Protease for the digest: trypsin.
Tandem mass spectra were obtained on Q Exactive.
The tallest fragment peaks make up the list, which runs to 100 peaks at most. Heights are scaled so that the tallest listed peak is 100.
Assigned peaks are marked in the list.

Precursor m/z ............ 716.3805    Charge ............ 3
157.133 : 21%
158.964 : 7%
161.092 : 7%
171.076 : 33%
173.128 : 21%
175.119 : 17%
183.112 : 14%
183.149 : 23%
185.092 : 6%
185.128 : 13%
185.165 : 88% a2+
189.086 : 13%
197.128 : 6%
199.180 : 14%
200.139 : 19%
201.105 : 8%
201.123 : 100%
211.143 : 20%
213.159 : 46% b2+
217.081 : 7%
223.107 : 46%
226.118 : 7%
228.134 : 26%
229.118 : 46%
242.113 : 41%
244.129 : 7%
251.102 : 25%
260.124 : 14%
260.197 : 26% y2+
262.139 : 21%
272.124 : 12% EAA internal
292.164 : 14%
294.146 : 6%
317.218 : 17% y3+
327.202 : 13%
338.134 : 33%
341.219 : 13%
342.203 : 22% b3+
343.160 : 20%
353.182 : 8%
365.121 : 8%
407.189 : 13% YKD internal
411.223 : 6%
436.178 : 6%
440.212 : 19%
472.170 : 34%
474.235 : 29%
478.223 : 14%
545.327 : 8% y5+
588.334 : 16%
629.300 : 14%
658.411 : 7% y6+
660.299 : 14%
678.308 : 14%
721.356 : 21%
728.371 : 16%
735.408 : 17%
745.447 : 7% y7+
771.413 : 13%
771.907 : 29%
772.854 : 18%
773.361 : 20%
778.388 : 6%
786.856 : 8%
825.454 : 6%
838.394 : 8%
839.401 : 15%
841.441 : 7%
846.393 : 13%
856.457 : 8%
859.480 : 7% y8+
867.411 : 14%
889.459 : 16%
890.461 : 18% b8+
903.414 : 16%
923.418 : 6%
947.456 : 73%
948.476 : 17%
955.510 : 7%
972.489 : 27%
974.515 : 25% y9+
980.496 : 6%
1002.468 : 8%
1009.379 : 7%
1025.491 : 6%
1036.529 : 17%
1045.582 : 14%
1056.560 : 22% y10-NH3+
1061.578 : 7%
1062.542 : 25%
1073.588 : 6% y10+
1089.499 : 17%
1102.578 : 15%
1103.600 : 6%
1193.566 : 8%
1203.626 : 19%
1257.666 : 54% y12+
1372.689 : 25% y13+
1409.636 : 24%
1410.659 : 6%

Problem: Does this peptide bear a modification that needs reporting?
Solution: No, none.

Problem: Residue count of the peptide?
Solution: Residues: 20.

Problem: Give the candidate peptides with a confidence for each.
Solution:
* IVEAAYKDPSVDNSLLDGIK (99%)

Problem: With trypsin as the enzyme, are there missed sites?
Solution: 1 (after K7).

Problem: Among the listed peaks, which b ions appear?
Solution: b2, b3 and b8.